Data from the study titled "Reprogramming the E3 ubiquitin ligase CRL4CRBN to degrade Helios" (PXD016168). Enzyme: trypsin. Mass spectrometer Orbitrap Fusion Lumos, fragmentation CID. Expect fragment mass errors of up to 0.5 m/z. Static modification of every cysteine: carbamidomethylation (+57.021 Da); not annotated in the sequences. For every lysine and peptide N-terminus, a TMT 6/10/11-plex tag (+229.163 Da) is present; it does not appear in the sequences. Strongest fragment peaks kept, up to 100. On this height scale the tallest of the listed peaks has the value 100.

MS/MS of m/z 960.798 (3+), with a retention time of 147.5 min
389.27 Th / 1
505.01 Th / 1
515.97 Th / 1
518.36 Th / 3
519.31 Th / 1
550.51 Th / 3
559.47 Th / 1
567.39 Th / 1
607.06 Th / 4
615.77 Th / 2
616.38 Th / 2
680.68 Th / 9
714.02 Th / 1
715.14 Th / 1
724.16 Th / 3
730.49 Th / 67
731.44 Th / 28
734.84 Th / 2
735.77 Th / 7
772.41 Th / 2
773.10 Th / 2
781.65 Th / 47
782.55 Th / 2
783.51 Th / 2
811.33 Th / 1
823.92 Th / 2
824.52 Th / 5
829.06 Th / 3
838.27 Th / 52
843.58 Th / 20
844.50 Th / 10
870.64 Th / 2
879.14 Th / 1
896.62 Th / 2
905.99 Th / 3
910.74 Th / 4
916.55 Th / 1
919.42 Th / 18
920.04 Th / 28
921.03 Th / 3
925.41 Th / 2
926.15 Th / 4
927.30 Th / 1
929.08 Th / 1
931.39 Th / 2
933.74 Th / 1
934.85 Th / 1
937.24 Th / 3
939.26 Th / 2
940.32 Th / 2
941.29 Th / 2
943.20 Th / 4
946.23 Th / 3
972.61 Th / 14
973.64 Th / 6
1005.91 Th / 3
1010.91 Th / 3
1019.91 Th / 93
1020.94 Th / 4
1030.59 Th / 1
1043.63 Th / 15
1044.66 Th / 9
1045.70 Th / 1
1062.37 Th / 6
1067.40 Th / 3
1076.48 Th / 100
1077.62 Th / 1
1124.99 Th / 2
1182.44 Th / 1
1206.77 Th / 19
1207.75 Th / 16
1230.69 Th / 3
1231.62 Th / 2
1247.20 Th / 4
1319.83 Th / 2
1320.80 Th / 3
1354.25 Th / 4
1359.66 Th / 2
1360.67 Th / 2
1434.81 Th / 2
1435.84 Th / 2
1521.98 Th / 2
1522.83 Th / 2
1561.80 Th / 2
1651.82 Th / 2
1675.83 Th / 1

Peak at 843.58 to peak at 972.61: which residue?
The gap equals 129.03 and corresponds to glutamate (E), which has a residue mass of 129.04.

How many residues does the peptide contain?
Its length is 23 residues.

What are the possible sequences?
SHLSESCSIESDIYAEIPDETLR (confident, 99%)

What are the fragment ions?
518.36 → y4
519.31 → y4 iso1
680.68 → b10^2
724.16 → b11^2
730.49 → y6
731.44 → y6 iso1
772.41 → b12-18^2
781.65 → b12^2
829.06 → b13-18^2
838.27 → b13^2
843.58 → y7
844.50 → y7 iso1
919.42 → b14^2
926.15 → y16^2
946.23 → b15-18^2
972.61 → y8
973.64 → y8 iso1
1019.91 → b16^2
1043.63 → y9
1044.66 → y9 iso1
1076.48 → b17^2
1206.77 → y10
1207.75 → y10 iso1
1230.69 → b9
1231.62 → b9 iso1
1319.83 → y11
1434.81 → y12
1435.84 → y12 iso1
1561.80 → b12

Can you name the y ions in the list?
y4, y6, y7, y8, y9, y10, y11, y12 and y16.

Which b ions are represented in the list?
b9, b10, b11, b12, b13, b14, b16 and b17.

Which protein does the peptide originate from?
Protein-tyrosine kinase 2-beta (PTK2B, Q14289), residues 389 to 411.